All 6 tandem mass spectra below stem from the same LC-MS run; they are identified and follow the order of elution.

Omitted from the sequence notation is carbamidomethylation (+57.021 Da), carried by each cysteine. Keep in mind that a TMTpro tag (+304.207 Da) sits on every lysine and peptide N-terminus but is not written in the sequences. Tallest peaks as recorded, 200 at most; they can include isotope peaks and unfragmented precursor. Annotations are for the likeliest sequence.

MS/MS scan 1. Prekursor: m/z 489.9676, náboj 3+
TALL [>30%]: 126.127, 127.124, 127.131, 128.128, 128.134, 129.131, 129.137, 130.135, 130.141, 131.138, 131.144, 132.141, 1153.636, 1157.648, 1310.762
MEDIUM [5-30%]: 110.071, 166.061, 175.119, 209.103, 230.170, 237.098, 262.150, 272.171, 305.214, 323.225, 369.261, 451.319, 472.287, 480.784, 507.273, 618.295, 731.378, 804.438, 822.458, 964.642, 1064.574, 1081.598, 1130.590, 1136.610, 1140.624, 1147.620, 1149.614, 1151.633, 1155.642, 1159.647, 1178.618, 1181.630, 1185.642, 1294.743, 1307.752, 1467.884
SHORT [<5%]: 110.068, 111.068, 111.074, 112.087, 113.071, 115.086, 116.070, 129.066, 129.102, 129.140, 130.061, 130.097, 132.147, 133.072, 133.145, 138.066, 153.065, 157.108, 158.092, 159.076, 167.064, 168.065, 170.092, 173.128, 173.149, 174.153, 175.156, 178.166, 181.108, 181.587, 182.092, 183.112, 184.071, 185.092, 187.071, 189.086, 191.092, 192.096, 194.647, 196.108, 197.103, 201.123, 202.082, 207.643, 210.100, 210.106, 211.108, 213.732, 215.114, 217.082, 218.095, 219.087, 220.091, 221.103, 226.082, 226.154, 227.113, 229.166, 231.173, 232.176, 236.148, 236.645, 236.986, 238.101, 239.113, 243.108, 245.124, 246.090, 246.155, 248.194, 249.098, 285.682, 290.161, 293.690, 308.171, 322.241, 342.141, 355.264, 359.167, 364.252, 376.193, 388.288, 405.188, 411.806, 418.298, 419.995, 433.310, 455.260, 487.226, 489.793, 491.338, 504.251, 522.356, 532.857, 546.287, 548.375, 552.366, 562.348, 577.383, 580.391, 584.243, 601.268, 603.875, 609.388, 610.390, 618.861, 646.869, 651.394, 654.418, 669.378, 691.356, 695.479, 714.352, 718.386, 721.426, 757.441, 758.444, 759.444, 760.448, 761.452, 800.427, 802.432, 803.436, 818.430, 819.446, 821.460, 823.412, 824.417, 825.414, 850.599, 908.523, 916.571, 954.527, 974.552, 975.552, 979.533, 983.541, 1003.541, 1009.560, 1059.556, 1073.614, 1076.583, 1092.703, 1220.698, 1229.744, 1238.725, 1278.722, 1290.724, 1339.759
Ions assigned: 175.12 y1 | 262.15 y2 | 376.19 y3 | 504.25 y4 | 618.30 y5 | 731.38 y6 | 369.26 b1 2+ | 850.60 b2 | 964.64 b3 | 1092.70 b4 | 603.88 b5 2+ | 157.11 y1-H2O | 158.09 y1-NH3 | 245.12 y2-NH3 | 359.17 y3-NH3 | 487.23 y4-NH3 | 601.27 y5-NH3 | 714.35 y6-NH3 | 1467.88 parent | 112.09 imm R-NH3 | 305.21 intact tag | 126.13 reporter | 127.12 reporter | 127.13 reporter | 128.13 reporter | 128.13 reporter | 129.13 reporter | 129.14 reporter | 129.14 reporter | 130.14 reporter | 130.14 reporter | 131.14 reporter | 131.14 reporter | 132.14 reporter | 132.15 reporter | 133.15 reporter
Proposed peptide: KLNQNSR
Estimated confidence: fairly confident, 90%
PTMs: only the fixed ones; Backbone bonds with an ion: 6 of 6; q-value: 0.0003; Protein match: Eukaryotic translation initiation factor 3 subunit E (Eif3e, P60229); Residues: 425-431; Protein's organism: Mus musculus

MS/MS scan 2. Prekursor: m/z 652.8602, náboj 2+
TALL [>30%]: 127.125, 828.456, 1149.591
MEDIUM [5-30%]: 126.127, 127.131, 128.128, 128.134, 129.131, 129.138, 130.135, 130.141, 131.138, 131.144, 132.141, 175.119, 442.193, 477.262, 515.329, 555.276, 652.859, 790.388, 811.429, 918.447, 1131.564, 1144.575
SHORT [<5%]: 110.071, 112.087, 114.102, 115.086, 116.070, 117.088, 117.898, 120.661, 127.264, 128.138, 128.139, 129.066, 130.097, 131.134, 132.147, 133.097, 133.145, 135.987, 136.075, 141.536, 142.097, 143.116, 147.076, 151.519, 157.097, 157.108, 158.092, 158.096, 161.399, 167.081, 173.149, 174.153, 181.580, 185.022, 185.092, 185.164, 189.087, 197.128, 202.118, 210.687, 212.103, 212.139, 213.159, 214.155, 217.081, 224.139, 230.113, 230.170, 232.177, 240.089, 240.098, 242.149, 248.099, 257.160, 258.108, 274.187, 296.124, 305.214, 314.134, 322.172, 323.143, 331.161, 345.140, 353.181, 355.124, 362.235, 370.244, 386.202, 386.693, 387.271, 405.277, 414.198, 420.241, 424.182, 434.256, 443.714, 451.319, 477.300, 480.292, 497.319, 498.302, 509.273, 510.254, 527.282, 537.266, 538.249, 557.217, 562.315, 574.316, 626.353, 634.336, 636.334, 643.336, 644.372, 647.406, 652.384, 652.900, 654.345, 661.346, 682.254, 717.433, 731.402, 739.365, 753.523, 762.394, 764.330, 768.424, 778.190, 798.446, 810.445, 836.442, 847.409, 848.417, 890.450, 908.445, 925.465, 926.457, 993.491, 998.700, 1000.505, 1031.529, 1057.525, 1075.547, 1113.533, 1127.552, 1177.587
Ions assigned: 175.12 y1 | 274.19 y2 | 387.27 y3 | 515.33 y4 | 644.37 y5 | 731.40 y6 | 828.46 y7 | 362.24 b1 | 477.26 b2 | 574.32 b3 | 661.35 b4 | 790.39 b5 | 918.45 b6 | 1031.53 b7 | 157.11 y1-H2O | 158.09 y1-NH3 | 257.16 y2-NH3 | 370.24 y3-NH3 | 497.32 y4-H2O | 498.30 y4-NH3 | 810.45 y7-H2O | 811.43 y7-NH3 | 925.47 y8-H2O | 926.46 y8-NH3 | 643.34 b4-H2O | 762.39 a5 | 890.45 a6 | 652.86 parent 2+ | 157.10 internal-PS-CO | 167.08 internal-PS-H2O | 185.09 internal-PS | 185.16 internal-LV-CO | 189.09 internal-SE-CO | 213.16 internal-LV | 214.16 internal-QL-CO | 217.08 internal-SE | 230.11 internal-EQ-CO | 240.10 internal-EQ-H2O | 242.15 internal-QL | 258.11 internal-EQ | 296.12 internal-PSE-H2O | 314.13 internal-PSE | 345.14 internal-SEQ | 442.19 internal-PSEQ | 555.28 internal-PSEQL | 654.35 internal-PSEQLV | 112.09 imm R-NH3 | 305.21 intact tag | 126.13 reporter | 127.13 reporter | 127.13 reporter | 128.13 reporter | 128.13 reporter | 128.14 reporter | 128.14 reporter | 129.13 reporter | 129.14 reporter | 130.14 reporter | 130.14 reporter | 131.13 reporter | 131.14 reporter | 131.14 reporter | 132.14 reporter | 132.15 reporter | 133.15 reporter
Proposed peptide: GDPSEQLVR
Estimated confidence: confident, 99%
PTMs: only the fixed ones; Backbone bonds with an ion: 8 of 8; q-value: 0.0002; Protein match: Tensin-2 (Tns2, Q8CGB6); Residues: 1183-1191; Protein's organism: Mus musculus

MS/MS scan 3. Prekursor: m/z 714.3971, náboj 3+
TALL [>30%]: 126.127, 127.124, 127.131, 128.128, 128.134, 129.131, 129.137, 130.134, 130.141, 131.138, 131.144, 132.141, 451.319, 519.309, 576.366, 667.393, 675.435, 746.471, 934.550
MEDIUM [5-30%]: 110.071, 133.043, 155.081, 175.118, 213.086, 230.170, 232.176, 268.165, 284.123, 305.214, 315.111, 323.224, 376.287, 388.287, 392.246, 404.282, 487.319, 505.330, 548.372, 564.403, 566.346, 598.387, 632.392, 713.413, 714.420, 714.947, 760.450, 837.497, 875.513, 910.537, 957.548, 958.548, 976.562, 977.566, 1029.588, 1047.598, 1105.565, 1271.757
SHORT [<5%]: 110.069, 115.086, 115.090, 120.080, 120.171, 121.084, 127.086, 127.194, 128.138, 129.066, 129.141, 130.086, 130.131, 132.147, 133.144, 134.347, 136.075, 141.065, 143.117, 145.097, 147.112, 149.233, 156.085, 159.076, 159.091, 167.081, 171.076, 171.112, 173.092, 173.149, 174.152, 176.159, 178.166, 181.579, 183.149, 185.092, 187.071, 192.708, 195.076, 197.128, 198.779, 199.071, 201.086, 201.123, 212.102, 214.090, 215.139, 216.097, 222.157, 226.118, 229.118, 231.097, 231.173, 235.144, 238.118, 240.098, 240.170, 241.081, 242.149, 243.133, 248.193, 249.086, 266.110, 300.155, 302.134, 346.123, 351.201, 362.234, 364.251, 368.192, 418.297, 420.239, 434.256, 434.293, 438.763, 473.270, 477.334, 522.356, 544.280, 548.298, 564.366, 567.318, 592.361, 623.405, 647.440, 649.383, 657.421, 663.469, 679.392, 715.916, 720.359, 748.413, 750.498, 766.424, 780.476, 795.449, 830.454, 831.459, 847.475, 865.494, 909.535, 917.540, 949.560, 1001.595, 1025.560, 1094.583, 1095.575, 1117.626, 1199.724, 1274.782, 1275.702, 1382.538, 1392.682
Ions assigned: 451.32 y1 | 566.35 y2 | 667.39 y3 | 780.48 y4 | 837.50 y5 | 934.55 y6 | 1094.58 y7 | 392.25 b1 | 505.33 b2 | 576.37 b3 | 675.44 b4 | 746.47 b5 | 875.51 b6 | 976.56 b7 | 1047.60 b8 | 434.29 y1-NH3 | 649.38 y3-H2O | 487.32 b2-H2O | 657.42 b4-H2O | 1029.59 b8-H2O | 364.25 a1 | 477.33 a2 | 548.37 a3 | 647.44 a4 | 127.09 internal-PG-CO | 143.12 internal-AV-CO | 145.10 internal-TA-CO | 155.08 internal-PG | 171.11 internal-AV | 173.09 internal-TA | 197.13 internal-IT-H2O | 201.09 internal-AE | 213.09 internal-ET-H2O | 215.14 internal-IT | 231.10 internal-ET | 242.15 internal-AVA | 268.17 internal-PGI | 284.12 internal-AET-H2O | 300.16 internal-VAE | 302.13 internal-AET | 315.11 internal-CPG | 133.04 imm C(cam) | 305.21 intact tag | 126.13 reporter | 127.12 reporter | 127.13 reporter | 128.13 reporter | 128.13 reporter | 128.14 reporter | 129.13 reporter | 129.14 reporter | 129.14 reporter | 130.13 reporter | 130.13 reporter | 130.14 reporter | 131.14 reporter | 131.14 reporter | 132.14 reporter | 132.15 reporter | 133.14 reporter | 156.09 internal-PG M+1 | 214.09 internal-ET-H2O M+1 | 977.57 b7 M+1
Proposed peptide: SIAVAETACPGITDK
Estimated confidence: confident, 99%
PTMs: only the fixed ones; Backbone bonds with an ion: 14 of 14; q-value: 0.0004; Protein match: Serine/threonine-protein kinase 26 (Stk26, Q99JT2); Residues: 384-398; Protein's organism: Mus musculus

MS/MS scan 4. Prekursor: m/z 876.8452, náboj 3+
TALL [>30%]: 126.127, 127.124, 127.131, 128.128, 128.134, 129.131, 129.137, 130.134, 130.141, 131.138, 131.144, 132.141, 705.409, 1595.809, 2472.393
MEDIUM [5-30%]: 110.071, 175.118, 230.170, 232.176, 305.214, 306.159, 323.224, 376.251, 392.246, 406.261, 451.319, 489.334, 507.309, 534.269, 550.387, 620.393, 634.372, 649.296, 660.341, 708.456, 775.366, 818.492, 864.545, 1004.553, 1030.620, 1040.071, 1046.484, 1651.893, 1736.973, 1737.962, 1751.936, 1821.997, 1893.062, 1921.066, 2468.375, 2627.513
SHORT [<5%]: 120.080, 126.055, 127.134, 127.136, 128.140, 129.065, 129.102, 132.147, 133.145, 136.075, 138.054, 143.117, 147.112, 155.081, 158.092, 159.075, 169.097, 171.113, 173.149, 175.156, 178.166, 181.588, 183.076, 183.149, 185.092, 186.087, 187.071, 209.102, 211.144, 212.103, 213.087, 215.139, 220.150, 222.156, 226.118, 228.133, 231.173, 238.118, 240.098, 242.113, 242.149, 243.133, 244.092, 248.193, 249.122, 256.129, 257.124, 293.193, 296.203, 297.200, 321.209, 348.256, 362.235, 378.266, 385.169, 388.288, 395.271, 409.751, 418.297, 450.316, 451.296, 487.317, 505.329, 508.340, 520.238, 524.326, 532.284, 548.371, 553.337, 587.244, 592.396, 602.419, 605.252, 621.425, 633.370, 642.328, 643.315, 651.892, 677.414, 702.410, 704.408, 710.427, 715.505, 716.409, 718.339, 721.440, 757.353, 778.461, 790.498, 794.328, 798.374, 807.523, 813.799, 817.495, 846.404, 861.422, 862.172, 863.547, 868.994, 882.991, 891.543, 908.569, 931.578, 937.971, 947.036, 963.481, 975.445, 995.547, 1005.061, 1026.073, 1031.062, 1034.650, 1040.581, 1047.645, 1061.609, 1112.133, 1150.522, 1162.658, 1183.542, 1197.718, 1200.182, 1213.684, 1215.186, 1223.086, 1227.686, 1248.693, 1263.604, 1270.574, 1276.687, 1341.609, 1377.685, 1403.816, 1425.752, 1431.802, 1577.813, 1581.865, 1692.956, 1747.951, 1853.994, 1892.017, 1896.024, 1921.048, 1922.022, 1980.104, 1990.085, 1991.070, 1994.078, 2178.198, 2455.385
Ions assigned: 451.32 y1 | 550.39 y2 | 621.43 y3 | 708.46 y4 | 807.52 y5 | 864.55 y6 | 1034.65 y8 | 1197.72 y9 | 1581.87 y13 | 1061.61 y18 2+ | 1112.13 y19 2+ | 406.26 b1 | 507.31 b2 | 620.39 b3 | 721.44 b4 | 778.46 b5 | 891.54 b6 | 1047.65 b7 | 524.33 b7 2+ | 651.89 b10 2+ | 1431.80 b11 | 716.41 b11 2+ | 1651.89 b13 | 882.99 b14 2+ | 1822.00 b15 | 1921.07 b16 | 1004.55 b17 2+ | 1040.07 b18 2+ | 2178.20 b19 | 790.50 y5-NH3 | 1030.62 b7-NH3 | 1747.95 b14-NH3 | 1990.09 b17-H2O | 995.55 b17-H2O 2+ | 1031.06 b18-H2O 2+ | 378.27 a1 | 592.40 a3 | 863.55 a6 | 1403.82 a11 | 1893.06 a16 | 228.13 internal-GIG | 238.12 internal-PGT-H2O | 256.13 internal-PGT | 385.17 internal-PGTE | 605.25 internal-PGTEYG | 136.08 imm Y | 305.21 intact tag | 126.13 reporter | 127.12 reporter | 127.13 reporter | 127.13 reporter | 127.14 reporter | 128.13 reporter | 128.13 reporter | 128.14 reporter | 129.13 reporter | 129.14 reporter | 130.13 reporter | 130.14 reporter | 131.14 reporter | 131.14 reporter | 132.14 reporter | 132.15 reporter | 133.15 reporter | 1005.06 b17 2+ M+1 | 1040.58 b18 2+ M+1
Proposed peptide: TTLTGLRPGTEYGIGVSAVK
Estimated confidence: confident, 99%
PTMs: only the fixed ones; Backbone bonds with an ion: 17 of 19; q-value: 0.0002; Protein match: Tenascin (Tnc, Q80YX1); Residues: 950-969; Protein's organism: Mus musculus

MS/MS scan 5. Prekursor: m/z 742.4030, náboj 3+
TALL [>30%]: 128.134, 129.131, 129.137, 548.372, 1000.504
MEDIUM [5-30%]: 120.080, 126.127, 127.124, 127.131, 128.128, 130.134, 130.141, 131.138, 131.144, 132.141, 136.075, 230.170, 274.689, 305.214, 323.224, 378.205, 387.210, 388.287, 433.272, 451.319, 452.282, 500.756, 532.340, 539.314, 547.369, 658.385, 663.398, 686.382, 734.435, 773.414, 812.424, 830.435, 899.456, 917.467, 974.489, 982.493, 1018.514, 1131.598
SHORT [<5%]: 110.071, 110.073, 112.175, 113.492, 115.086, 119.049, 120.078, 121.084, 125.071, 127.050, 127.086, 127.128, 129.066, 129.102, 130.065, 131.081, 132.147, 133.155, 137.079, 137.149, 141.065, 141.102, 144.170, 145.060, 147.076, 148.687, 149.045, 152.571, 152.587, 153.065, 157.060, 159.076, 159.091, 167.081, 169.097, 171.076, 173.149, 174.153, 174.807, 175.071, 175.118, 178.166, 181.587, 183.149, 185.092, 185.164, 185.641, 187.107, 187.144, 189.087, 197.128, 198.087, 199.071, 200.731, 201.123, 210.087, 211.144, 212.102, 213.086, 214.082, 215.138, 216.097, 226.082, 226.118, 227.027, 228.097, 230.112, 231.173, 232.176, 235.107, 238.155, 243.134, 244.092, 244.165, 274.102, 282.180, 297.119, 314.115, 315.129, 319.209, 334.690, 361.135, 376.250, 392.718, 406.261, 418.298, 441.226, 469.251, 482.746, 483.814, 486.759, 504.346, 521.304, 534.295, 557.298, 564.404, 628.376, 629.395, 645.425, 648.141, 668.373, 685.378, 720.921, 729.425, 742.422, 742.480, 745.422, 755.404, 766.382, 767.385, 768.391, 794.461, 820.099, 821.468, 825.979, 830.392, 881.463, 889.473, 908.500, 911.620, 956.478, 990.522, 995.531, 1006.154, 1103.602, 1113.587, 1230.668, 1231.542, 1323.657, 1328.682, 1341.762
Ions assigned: 451.32 y1 | 548.37 y2 | 274.69 y2 2+ | 663.40 y3 | 734.44 y4 | 821.47 y5 | 908.50 y6 | 995.53 y7 | 452.28 b1 | 539.31 b2 | 686.38 b3 | 773.41 b4 | 830.44 b5 | 917.47 b6 | 1018.51 b7 | 1131.60 b8 | 1230.67 b9 | 521.30 b2-H2O | 668.37 b3-H2O | 755.40 b4-H2O | 812.42 b5-H2O | 899.46 b6-H2O | 1000.50 b7-H2O | 1113.59 b8-H2O | 658.39 a3 | 745.42 a4 | 889.47 a6 | 990.52 a7 | 1103.60 a8 | 127.05 internal-SG-H2O | 131.08 internal-SA-CO | 141.07 internal-SA-H2O | 145.06 internal-SG | 147.08 internal-SS-CO | 157.06 internal-SS-H2O | 159.08 internal-SA | 169.10 internal-VS-H2O | 171.08 internal-ST-H2O | 175.07 internal-SS | 185.09 internal-DP-CO | 187.11 internal-VS | 187.14 internal-TL-CO | 189.09 internal-ST | 197.13 internal-TL-H2O | 213.09 internal-DP | 215.14 internal-TL | 235.11 internal-SF | 274.10 internal-SAD | 361.14 internal-SSAD | 120.08 imm F | 305.21 intact tag | 126.13 reporter | 127.12 reporter | 127.13 reporter | 127.13 reporter | 128.13 reporter | 128.13 reporter | 129.13 reporter | 129.14 reporter | 130.13 reporter | 130.14 reporter | 131.14 reporter | 131.14 reporter | 132.14 reporter | 132.15 reporter | 133.16 reporter | 121.08 imm F M+1
Proposed peptide: FSFSGSTLVSSSADPK
Estimated confidence: confident, 99%
PTMs: only the fixed ones; Backbone bonds with an ion: 15 of 15; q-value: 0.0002; Protein match: Neutral alpha-glucosidase AB (Ganab, Q8BHN3); Residues: 865-880; Protein's organism: Mus musculus

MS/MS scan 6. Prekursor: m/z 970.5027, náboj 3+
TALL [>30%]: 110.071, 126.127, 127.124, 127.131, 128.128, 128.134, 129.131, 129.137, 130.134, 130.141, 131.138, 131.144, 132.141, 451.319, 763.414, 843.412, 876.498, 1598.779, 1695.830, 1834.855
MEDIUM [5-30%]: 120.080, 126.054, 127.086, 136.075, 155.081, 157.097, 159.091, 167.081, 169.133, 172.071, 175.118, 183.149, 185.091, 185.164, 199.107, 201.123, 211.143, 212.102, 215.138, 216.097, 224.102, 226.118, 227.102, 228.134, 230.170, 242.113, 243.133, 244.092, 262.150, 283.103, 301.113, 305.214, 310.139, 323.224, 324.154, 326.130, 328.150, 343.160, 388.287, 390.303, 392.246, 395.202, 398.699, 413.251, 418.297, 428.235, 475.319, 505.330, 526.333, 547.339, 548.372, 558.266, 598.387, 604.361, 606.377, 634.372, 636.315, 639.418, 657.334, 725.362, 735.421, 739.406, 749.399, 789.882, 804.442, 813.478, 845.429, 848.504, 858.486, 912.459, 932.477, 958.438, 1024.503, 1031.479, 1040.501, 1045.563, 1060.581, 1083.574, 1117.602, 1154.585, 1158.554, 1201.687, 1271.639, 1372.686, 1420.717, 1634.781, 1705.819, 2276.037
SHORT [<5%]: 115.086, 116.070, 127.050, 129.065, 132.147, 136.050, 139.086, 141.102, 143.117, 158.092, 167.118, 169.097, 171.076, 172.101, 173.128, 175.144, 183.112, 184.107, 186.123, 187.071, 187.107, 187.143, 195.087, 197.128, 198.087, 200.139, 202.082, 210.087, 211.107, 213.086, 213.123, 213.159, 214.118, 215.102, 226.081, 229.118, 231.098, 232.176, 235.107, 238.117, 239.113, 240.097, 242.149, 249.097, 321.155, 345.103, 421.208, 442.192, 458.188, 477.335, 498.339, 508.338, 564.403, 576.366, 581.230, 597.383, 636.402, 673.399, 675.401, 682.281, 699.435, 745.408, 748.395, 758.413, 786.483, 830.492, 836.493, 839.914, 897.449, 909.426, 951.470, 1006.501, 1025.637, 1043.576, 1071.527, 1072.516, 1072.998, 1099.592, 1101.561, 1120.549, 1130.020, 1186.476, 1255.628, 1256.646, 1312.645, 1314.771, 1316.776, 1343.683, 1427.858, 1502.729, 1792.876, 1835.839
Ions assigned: 175.12 y1 | 395.20 y3 | 558.27 y4 | 657.33 y5 | 843.41 y6 | 958.44 y7 | 1071.53 y8 | 1158.55 y9 | 1271.64 y10 | 1372.69 y11 | 1598.78 y13 | 1695.83 y14 | 1792.88 y15 | 392.25 b1 | 505.33 b2 | 634.37 b3 | 763.41 b4 | 876.50 b5 | 1060.58 b7 | 1117.60 b8 | 158.09 y1-NH3 | 321.16 y2-NH3 | 839.91 y14-NH3 2+ | 745.41 b4-H2O | 858.49 b5-H2O | 1099.59 b8-H2O | 477.34 a2 | 606.38 a3 | 735.42 a4 | 848.50 a5 | 224.10 internal-PSG-H2O | 242.11 internal-PSG | 310.14 internal-PET-H2O | 324.15 internal-PPE | 328.15 internal-PET | 421.21 internal-PPPE | 136.08 imm Y | 159.09 imm W | 305.21 intact tag | 126.13 reporter | 127.12 reporter | 127.13 reporter | 128.13 reporter | 128.13 reporter | 129.13 reporter | 129.14 reporter | 130.13 reporter | 130.14 reporter | 131.14 reporter | 131.14 reporter | 132.14 reporter | 132.15 reporter
Proposed peptide: SLEELPSGPPPETLSLDWVYGYR
Estimated confidence: confident, 99%
PTMs: only the fixed ones; Backbone bonds with an ion: 19 of 22; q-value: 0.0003; Protein match: Echinoderm microtubule-associated protein-like 3 (Eml3, Q8VC03); Residues: 236-258; Protein's organism: Mus musculus

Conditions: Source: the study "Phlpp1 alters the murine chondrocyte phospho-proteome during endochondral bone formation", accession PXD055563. Taxon: Mus musculus. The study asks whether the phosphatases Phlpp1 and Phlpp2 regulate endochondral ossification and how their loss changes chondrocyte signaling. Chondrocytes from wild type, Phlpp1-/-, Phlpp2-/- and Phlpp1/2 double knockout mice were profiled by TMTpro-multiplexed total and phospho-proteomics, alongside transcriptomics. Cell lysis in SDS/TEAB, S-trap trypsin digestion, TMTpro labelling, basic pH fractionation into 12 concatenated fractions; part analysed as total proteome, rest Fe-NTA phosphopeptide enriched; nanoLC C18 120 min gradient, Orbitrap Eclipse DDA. The sample: material: chondrocytes; extract: total protein (unenriched); fraction: 03. Proteins were cut into peptides with trypsin.